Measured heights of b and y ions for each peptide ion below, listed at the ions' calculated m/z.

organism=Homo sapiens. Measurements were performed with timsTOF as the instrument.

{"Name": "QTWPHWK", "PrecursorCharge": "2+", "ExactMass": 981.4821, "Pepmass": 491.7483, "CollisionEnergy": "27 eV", "data": [[567.3038, 999, "y4"], [470.2510, 943, "y3"], [854.4308, 870, "y6"], [753.3831, 657, "y5"], [333.1921, 509, "y2"]]}

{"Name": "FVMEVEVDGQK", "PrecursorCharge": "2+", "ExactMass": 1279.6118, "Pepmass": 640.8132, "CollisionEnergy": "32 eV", "data": [[774.3992, 999, "y7"], [1034.4823, 747, "y9"], [378.1846, 472, "b3"], [675.3308, 472, "y6"], [546.2882, 463, "y5"], [332.1928, 431, "y3"], [903.4418, 335, "y8"], [1133.5507, 325, "y10"], [1134.5135, 316, "b10"], [247.1441, 280, "b2"], [507.2272, 243, "b4"], [447.2198, 229, "y4"], [735.3382, 110, "b6"]]}

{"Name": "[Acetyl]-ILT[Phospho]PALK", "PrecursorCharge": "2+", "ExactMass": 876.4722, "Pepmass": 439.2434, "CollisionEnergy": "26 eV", "data": [[428.2867, 999, "y4"], [618.2899, 205, "b5"], [331.2340, 181, "y3"], [547.2527, 170, "b4"], [260.1969, 169, "y2"], [722.3848, 149, "y6"], [450.2000, 112, "b3"]]}

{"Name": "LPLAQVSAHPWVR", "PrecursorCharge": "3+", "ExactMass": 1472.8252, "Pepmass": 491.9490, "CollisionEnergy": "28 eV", "data": [[557.3195, 999, "y4"], [575.8094, 804, "y10++"], [279.1634, 792, "y4++"], [426.7274, 569, "y7++"], [680.8779, 422, "y12++"], [694.3784, 398, "y5"], [632.3515, 378, "y11++"], [650.3641, 370, "b12++"], [540.2909, 357, "y9++"], [780.4614, 349, "b8"], [765.4155, 313, "y6"], [951.5159, 280, "y8"], [1150.6116, 252, "y10"], [852.4475, 235, "y7"], [460.2667, 219, "y3"], [1079.5745, 195, "y9"], [383.2114, 175, "y6++"], [347.6928, 126, "y5++"]]}

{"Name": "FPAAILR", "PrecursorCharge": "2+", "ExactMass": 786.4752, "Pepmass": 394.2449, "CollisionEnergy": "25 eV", "data": [[640.4141, 999, "y6"], [500.2867, 982, "b5"], [543.3613, 868, "y5"], [401.2871, 581, "y3"], [288.2030, 410, "y2"], [472.3242, 393, "y4"]]}

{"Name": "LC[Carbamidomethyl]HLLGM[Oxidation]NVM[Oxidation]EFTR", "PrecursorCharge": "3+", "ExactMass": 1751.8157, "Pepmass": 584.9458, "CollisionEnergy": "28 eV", "data": [[399.6944, 999, "y6++"], [820.3731, 919, "y13++"], [456.7158, 875, "y7++"], [478.2281, 809, "b8++"], [552.2776, 795, "y4"], [350.1602, 722, "y5++"], [955.4488, 635, "b8"], [699.3130, 547, "y5"], [798.3815, 496, "y6"], [740.3578, 460, "y12++"], [637.3490, 452, "b5"], [423.2350, 445, "y3"], [841.4059, 408, "b7"], [524.2650, 365, "b4"], [912.4244, 277, "y7"], [421.2066, 262, "b7++"], [530.2335, 262, "y8++"], [694.3705, 219, "b6"]]}

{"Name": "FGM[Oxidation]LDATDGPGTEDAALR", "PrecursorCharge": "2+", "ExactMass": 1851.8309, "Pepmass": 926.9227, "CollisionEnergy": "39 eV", "data": [[651.2807, 999, "b6"], [352.1326, 623, "b3"], [929.4687, 588, "y9"], [580.2436, 564, "b5"], [1101.5171, 411, "y11"], [752.3284, 300, "b7"], [986.4902, 294, "y10"], [1273.6019, 247, "y13"], [775.3945, 65, "y7"]]}